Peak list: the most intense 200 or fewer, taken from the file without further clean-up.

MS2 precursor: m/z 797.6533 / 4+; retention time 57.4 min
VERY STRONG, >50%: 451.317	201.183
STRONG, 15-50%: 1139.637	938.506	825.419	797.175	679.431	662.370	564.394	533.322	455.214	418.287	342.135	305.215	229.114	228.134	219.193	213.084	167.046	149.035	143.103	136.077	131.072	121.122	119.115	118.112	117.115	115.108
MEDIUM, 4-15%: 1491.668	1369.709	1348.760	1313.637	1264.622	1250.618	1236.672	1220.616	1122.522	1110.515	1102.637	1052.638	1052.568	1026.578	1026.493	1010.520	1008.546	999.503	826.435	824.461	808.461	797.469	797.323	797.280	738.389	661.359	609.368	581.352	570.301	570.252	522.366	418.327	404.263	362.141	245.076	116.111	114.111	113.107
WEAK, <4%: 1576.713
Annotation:
| m/z | ion |
|---|---|
| 451.317 | y1 +K[iTRAQ8plex] |
| 564.394 | y2 +I |
| 679.431 | y3 +D |
| 808.461 | y4 +E |
| 533.322 | b2 +[iTRAQ8plex]-LD |
| 662.370 | b3 +E |
| 825.419 | b4 +Y |
| 938.506 | b5 +L |
| 1052.568 | b6 +N |
| 1008.546 | y6-H2O |
| 455.214 | internal-LPDE |
| 136.077 | immonium Y |
| 113.107 | tag reporter |
| 114.111 | tag reporter |
| 115.108 | tag reporter |
| 116.111 | tag reporter |
| 117.115 | tag reporter |
| 118.112 | tag reporter |
| 119.115 | tag reporter |
| 121.122 | tag reporter |
Matches:
* [iTRAQ8plex]-LDEYLNSPLPDEIDENSMEDIK[iTRAQ8plex] - 90%
Modified residues: an iTRAQ 8-plex tag on the N-terminus and an iTRAQ 8-plex tag on K22; Formula: C124[13C]14H219N31[15N]2O50S; Matched intensity: 43%; Bond coverage: 9 of 21; Protein: Chloride intracellular channel protein 4 (CLIC4, Q9Y696); Protein positions: 151-172; Observed mass: 3186.584 Da

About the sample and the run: Sampled organism(s): Homo sapiens. Sample details: strain: Calu-3; material: cells. Cleaved with trypsin. The peptides were measured on TripleTOF 5600.